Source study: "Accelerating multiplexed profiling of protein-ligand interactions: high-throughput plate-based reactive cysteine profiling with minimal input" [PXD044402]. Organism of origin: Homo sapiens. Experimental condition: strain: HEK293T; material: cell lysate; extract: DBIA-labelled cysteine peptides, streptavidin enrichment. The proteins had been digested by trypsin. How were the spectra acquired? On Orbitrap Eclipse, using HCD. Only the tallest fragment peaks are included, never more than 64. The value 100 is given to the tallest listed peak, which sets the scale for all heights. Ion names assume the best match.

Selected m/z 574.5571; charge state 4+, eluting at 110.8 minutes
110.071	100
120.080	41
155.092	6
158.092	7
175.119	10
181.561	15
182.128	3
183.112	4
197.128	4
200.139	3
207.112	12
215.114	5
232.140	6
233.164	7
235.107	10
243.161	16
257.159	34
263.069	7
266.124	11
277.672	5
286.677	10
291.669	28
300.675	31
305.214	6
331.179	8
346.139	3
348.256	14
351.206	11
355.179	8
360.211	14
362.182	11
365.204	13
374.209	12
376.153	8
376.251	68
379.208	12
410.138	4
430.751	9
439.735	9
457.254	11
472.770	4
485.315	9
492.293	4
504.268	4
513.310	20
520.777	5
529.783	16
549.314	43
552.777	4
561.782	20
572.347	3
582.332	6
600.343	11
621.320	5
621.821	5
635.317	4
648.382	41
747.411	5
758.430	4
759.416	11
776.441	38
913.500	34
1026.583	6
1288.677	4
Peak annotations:
110.071  immonium H
120.080  immonium F
158.092  y1-NH3
175.119  y1
207.112  internal SF-CO
215.114  y2-NH3
232.140  y2
235.107  internal SF
257.159  b2^2
263.069  internal M[Oxidation]D
266.124  internal HQ
291.669  b3-H2O^2
300.675  b3^2
305.214  cleaved tag
348.256  a1
362.182  y3-NH3
365.204  b4-H2O^2
374.209  b4^2
376.153  internal LM[Oxidation]D
376.251  b1
379.208  y3
410.138  internal M[Oxidation]DF
430.751  b5^2
457.254  y8^2
485.315  a2
492.293  y4
504.268  b6^2
513.310  b2
549.314  y5
552.777  b7-H2O^2
561.782  b7^2
572.347  a3
582.332  b3-H2O
600.343  b3
635.317  b8^2
648.382  y6
747.411  b4
759.416  y7-NH3
776.441  y7
913.500  y8
1026.583  y9
1288.677  y11
Best candidate: [TMTpro]-AHSFLM[Oxidation]DFIHQVGLFGR
P(correct): 99%
Mods: a TMTpro tag on the N-terminus and oxidation on M6
Calculated monoisotopic mass: 2294.1955 Da
Error: +1.7 ppm
Bonds covered: 16 of 16
Source protein: Nuclear pore complex protein Nup133 (NUP133, Q8WUM0)
Protein positions: 607-623
Organism: Homo sapiens
Measured neutral mass: 2294.199 Da